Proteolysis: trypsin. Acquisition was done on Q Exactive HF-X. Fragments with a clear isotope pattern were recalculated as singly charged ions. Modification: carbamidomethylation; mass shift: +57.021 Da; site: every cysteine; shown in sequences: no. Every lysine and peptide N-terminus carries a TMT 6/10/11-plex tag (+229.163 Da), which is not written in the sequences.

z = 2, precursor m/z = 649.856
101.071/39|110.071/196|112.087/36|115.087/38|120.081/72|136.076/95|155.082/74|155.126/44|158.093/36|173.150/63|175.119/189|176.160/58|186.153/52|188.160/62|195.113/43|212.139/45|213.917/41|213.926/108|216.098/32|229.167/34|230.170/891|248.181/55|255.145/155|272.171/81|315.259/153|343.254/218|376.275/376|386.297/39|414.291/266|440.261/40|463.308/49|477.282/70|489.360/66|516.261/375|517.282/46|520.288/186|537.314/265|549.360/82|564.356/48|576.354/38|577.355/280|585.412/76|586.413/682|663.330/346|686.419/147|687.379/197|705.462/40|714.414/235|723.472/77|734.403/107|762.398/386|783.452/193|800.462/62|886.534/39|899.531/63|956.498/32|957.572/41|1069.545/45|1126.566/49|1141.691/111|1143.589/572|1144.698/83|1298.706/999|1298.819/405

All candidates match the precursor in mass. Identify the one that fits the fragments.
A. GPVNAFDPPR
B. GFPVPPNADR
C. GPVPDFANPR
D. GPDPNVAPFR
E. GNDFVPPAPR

E
Match counts for b and y ions: 2 for A, 1 for B, 2 for C, 1 for D and 9 for E.

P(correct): 0.99
Annotation: 175.119 (y1), 272.171 (y2), 440.261 (y4), 537.314 (y5), 783.452 (y7), 516.261 (b3), 663.330 (b4), 762.398 (b5), 956.498 (b7), 158.093 (y1-NH3), 255.145 (y2-NH3), 520.288 (y5-NH3), 734.403 (a5), 1298.706 (parent), 112.087 (imm R-NH3), 120.081 (imm F), 230.170 (whole tag)